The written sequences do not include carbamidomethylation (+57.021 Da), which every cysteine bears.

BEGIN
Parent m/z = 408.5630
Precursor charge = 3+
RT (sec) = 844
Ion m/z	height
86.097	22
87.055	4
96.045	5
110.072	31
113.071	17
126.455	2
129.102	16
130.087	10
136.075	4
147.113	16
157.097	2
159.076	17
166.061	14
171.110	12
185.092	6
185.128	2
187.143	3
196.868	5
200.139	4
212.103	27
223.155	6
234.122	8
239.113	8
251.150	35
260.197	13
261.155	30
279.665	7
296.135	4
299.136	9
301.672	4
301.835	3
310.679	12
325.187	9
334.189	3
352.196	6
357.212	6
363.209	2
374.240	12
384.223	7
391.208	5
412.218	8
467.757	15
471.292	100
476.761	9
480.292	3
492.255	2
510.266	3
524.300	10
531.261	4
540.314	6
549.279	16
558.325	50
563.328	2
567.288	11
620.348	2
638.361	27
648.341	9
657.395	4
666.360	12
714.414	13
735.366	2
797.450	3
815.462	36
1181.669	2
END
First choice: GTIHTGVSPNIK, near certain
Chemical formula: C53H90N16O17 | Error: +0.2 ppm | Intensity explained: 80% | Source protein: Uncharacterized protein (SMACR_04066, A0A8S8ZYB1) | Residues: 281-292 | Species: Sordaria macrospora
Fragment assignments: 471.292 y4; 558.325 y5; 815.462 y8; 251.150 internal IH; 110.072 immonium H; 638.361 a7; 212.103 internal PN; 86.097 immonium L/I; 159.076 b2; 147.113 y1; 549.279 b6-H2O; 129.102 y1-H2O; 467.757 y9-H2O++; 714.414 y7; 260.197 y2; 374.240 y3; 666.360 b7; 567.288 b6; 524.300 y10-H2O++; 130.087 y1-NH3; 325.187 internal PNI; 476.761 y9++; 299.136 internal SPN; 648.341 b7-H2O; 412.218 internal SPNI; 239.113 internal HT; 279.665 y5++; 357.212 y3-NH3; 540.314 y5-H2O; 352.196 internal TIH; 223.155 internal IH-CO; 185.092 internal SP; 391.208 b4-H2O; 296.135 internal HTG; 657.395 y6; 87.055 immonium N; 797.450 y8-H2O; 510.266 b5; 334.189 internal TIH-H2O; 157.097 internal GV; 492.255 b5-H2O

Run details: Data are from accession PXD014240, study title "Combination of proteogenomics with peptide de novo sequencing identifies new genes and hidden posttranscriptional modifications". Organism(s): Sordaria macrospora. The sample: strain: R19027 (wild type); genotype: wild type; genome: PRJNA391581; material: mycelium; time: 7 days; medium: BMM liquid medium; method: trypsin digestion, pH 8. The protein sample was treated with trypsin for digestion.